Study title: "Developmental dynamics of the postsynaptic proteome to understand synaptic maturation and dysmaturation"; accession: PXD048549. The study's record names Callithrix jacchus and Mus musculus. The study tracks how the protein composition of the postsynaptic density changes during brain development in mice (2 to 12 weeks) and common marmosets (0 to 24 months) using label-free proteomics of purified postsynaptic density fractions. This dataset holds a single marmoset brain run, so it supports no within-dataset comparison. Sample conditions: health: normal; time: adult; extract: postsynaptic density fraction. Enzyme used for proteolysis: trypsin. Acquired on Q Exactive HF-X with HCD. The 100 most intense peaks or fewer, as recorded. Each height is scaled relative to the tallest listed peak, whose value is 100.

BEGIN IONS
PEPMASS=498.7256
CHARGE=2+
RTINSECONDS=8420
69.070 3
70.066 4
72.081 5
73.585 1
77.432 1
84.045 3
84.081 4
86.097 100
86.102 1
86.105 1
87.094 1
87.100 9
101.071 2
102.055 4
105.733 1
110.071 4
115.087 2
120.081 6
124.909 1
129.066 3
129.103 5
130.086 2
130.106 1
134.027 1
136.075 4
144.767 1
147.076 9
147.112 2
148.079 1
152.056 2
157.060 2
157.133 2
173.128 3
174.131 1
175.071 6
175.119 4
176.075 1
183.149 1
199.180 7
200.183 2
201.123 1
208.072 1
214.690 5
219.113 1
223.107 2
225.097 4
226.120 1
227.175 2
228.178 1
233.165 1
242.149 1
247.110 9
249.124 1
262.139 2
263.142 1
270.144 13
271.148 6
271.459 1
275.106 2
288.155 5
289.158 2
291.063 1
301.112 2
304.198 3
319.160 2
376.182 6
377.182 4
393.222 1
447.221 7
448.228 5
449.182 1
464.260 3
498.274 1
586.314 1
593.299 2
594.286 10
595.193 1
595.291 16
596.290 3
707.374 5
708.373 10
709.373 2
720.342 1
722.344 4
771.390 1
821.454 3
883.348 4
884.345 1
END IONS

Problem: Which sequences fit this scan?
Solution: IC(+58.01)EEAFAR (prob. 99%)

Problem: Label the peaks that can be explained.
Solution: {"84.045": "imm E-H2O", "86.097": "imm L/I", "102.055": "imm E", "120.081": "imm F", "175.119": "y1", "219.113": "AF internal", "247.110": "a2", "275.106": "b2", "288.155": "y5-H2O^2+", "291.063": "C(+58.01)E internal", "393.222": "y3", "464.260": "y4", "593.299": "y5", "722.344": "y6", "883.348": "y7", "884.345": "y7 M+1"}
Another precursor seems to contribute: SSIIFAGGDK, charge 2, m/z 497.76; its peaks: y1 147.112, b2 175.071, y2 262.139, y3 319.160, y4 376.182, y5 447.221, y6 594.286, y7 707.374